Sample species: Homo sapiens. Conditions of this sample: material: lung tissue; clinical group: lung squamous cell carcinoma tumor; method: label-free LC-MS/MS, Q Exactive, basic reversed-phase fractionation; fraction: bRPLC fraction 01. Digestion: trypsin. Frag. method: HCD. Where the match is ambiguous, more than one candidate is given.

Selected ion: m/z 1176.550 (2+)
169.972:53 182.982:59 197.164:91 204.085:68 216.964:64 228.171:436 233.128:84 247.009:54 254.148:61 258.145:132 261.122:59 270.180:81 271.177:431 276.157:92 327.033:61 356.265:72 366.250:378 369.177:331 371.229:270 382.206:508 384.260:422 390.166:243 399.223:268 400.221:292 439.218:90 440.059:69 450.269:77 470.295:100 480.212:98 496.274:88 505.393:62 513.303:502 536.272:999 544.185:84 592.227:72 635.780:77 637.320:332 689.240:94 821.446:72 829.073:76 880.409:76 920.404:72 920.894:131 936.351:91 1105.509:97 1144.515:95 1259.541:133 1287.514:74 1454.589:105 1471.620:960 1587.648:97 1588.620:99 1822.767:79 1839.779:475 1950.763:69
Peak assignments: 536.27 [y4]; 1471.62 [y12]; 513.30 [b4]; 1839.78 [y16]; 271.18 [b2]; 384.26 [b3]; 366.25 [b3-H2O]; 637.32 [y5]; 369.18 [internal-PGVD]; 371.23 [internal-KIE]; 390.17 [internal-PYE]; 1259.54 [y10]; 258.15 [y2-H2O]; 1454.59 [y12-NH3]; 1105.51 [y19++]; 1144.52 [y9]; 276.16 [y2]; 439.22 [y3]; 496.27 [b4-NH3]; 233.13 [internal-PY-CO]; 1822.77 [y16-NH3]; 880.41 [y7]; 920.40 [y16++]; 356.27 [a3]; 592.23 [internal-PDDTY]; 254.15 [b2-NH3]; 261.12 [internal-PY]
Suggested sequence: (carb)-VKIEPGVDPDDTYNETPYEK
Confidence: confident, 99%
Modified residues: carbamylation on the N-terminus
Molecular formula: C103H154N24O39
Monoisotopic mass: 2351.0805 Da
Intensity explained: 66%
Cleavages seen: 12 of 19
Protein match: Aminopeptidase B (RNPEP, Q9H4A4)
Species: Homo sapiens
Precursor neutral mass: 2351.085 Da